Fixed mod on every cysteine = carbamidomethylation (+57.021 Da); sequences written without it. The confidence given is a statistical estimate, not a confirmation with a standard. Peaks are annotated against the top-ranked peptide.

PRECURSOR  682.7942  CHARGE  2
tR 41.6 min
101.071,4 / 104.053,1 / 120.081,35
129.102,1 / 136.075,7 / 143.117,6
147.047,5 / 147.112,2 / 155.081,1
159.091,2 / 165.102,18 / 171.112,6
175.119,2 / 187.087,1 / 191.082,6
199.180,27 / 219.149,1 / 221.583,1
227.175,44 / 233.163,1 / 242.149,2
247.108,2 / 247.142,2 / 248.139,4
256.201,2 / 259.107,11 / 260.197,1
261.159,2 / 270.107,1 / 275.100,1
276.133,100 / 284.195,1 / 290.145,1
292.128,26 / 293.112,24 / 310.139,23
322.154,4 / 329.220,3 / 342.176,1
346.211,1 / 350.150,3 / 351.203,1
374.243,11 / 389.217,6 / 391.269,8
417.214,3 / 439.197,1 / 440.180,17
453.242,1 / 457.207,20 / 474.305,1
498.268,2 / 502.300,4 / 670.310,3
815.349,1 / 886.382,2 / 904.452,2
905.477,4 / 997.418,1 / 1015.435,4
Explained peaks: y1 +K (147.112); y3 +GF (351.203); y4 +F (498.268); y7 +SDD (815.349); y8 +A (886.382); y9 +E (1015.435); b2 +YW (350.150); y1-H2O (129.102); y9-H2O (997.418); a2 (322.154); immonium F (120.081); immonium Y (136.075); immonium W (159.091)
Match: YWEASDDFGFK, good, 90%
PTMs: none; Molecular formula: C65H81N13O20; Calculated monoisotopic mass: 1363.5721 Da; Neutral mass: 1363.574 Da; Order not shown by the fragments: Y1-W2, S5-D7, G9-F10

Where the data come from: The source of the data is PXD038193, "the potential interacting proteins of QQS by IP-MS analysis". The sample material stems from Arabidopsis thaliana. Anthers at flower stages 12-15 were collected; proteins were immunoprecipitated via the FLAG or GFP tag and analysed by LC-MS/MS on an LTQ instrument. Conditions of this sample: material: anthers; time: flower stage 12-15; genotype: QQS overexpression (35S:QQS-GFP); extract: anti-GFP immunoprecipitation. Digestion enzyme: trypsin. Precursors were fragmented using HCD; instrument: LTQ.